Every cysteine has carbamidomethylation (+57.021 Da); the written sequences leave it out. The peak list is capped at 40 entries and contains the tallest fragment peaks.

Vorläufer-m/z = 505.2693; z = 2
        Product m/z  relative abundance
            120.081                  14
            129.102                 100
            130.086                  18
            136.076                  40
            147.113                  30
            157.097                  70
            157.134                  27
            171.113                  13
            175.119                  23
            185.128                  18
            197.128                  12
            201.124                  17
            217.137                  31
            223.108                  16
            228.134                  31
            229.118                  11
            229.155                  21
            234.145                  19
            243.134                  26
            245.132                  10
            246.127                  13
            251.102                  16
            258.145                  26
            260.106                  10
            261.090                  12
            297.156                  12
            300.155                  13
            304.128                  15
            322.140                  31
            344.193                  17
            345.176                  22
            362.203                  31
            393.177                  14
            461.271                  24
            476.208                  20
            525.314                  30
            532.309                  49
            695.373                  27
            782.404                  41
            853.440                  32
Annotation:
  147.113 y1
  234.145 y2
  362.203 y3
  461.271 y4
  532.309 y5
  695.373 y6
  782.404 y7
  853.440 y8
  157.097 b1
  228.134 b2
  130.086 y1-NH3
  344.193 y3-H2O
  345.176 y3-NH3
  258.145 y5-NH3 2+
  297.156 b3-H2O
  129.102 a1
  171.113 int. AV
  223.108 int. SY-CO
  251.102 int. SY
  304.128 int. ASY-H2O
  322.140 int. ASY
  393.177 int. ASYA
  136.076 imm Y
Call: [Carbamyl]-LASYAVQSK 0.99
Elemental formula: C44H72N12O15
Theoretical neutral mass: 1008.5240 Da
Mass error: +0.0 ppm
Intensity explained: 69%
Bond coverage: 8 of 8
Protein: Moesin (MSN, P26038)
Residues: 125-133
Protein's organism: Homo sapiens
Observed mass: 1008.524 Da
Stretches of unproven order: none

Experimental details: Material from Homo sapiens was analysed. Conditions of this sample: clinical group: histologically normal; time: adult; material: monocytes; extract: basic reversed-phase peptide fractionation; method: basic reversed-phase fractionation, LTQ Orbitrap Elite; fraction: 07. The fragmentation method was HCD.